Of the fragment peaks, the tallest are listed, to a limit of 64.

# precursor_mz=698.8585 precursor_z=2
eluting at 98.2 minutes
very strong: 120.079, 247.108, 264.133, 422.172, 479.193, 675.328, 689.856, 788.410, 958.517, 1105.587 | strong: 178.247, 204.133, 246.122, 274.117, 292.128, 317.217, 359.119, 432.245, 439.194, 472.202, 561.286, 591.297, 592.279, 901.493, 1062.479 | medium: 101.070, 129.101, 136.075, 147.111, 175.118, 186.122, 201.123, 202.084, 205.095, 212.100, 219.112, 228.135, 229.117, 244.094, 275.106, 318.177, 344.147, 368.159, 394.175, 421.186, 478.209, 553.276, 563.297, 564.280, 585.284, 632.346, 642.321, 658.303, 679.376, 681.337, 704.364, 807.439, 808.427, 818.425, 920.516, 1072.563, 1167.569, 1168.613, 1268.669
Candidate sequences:
1. QYFGLLNEDLGK: 99%
Modifications: none; Calculated monoisotopic mass: 1395.7034 Da; Intensity explained: 79%; Backbone bonds with an ion: 10 of 11; Observed mass: 1395.702 Da; Peptide ends: one end was not made by the enzyme
Labelled peaks: 101.070 is a(1); 120.079 is Imm-F; 129.101 is y(1)-H2O; 136.075 is Imm-Y; 147.111 is y(1); 186.122 is y(2)-H2O; 201.123 is int(DL-CO); 204.133 is y(2); 205.095 is int(FG); 228.135 is int(LN); 229.117 is int(DL); 244.094 is int(NE); 264.133 is a(2); 274.117 is b(2)-H2O; 275.106 is b(2)-NH3; 292.128 is b(2); 317.217 is y(3); 318.177 is int(FGL); 359.119 is int(NED); 368.159 is int(YFG); 421.186 is b(3)-H2O; 422.172 is b(3)-NH3; 432.245 is y(4); 439.194 is b(3); 472.202 is int(LNED); 478.209 is b(4)-H2O; 479.193 is b(4)-NH3; 561.286 is y(5); 591.297 is b(5)-H2O; 592.279 is b(5)-NH3; 658.303 is y(6)-NH3; 675.328 is y(6); 689.856 is precursor-H2O++; 704.364 is b(6)-H2O; 788.410 is y(7); 818.425 is b(7)-H2O; 901.493 is y(8); 958.517 is y(9); 1062.479 is b(9)-H2O; 1105.587 is y(10)

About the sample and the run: Sample details: organism: Saccharomyces cerevisiae. Protease for the digest: trypsin. Fragmentation used: HCD.